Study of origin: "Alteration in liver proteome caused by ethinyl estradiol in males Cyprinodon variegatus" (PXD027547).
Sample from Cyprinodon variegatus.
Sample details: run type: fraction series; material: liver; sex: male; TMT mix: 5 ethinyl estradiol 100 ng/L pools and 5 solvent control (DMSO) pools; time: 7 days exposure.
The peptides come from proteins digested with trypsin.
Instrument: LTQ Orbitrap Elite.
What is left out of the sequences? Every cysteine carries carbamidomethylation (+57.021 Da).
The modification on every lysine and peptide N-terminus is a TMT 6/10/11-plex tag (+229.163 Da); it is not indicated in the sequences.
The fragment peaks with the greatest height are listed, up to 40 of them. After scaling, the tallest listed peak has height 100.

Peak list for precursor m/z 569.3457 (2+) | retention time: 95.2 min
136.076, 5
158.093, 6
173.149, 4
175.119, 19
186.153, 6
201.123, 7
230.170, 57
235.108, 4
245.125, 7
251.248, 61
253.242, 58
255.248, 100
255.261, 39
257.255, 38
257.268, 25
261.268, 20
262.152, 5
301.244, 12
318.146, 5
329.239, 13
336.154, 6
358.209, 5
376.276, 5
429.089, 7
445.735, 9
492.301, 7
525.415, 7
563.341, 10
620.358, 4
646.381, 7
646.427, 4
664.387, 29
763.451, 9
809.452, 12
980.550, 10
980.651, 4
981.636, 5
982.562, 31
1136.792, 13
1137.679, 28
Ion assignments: 175.119: y1 | 262.152: y2 | 646.381: y6 | 809.452: y7 | 329.239: b1 | 492.301: b2 | 563.341: b3 | 664.387: b4 | 763.451: b5 | 158.093: y1-NH3 | 245.125: y2-NH3 | 358.209: y3-NH3 | 301.244: a1 | 1137.679: parent | 318.146: internal YAT-H2O | 336.154: internal YAT | 136.076: immonium Y | 230.170: intact tag
Match: VYATVLSR [99%]
PTMs: only the fixed ones
Chemical formula: C49[13C]4H89N12[15N]O14
Precursor error: +1.1 ppm
Share of listed intensity explained: 34%
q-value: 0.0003
Protein match: Alpha-aminoadipic semialdehyde synthase, mitochondrial (A0A3Q2FFP1)
Observed mass: 1136.677 Da
Stretches of unproven order: none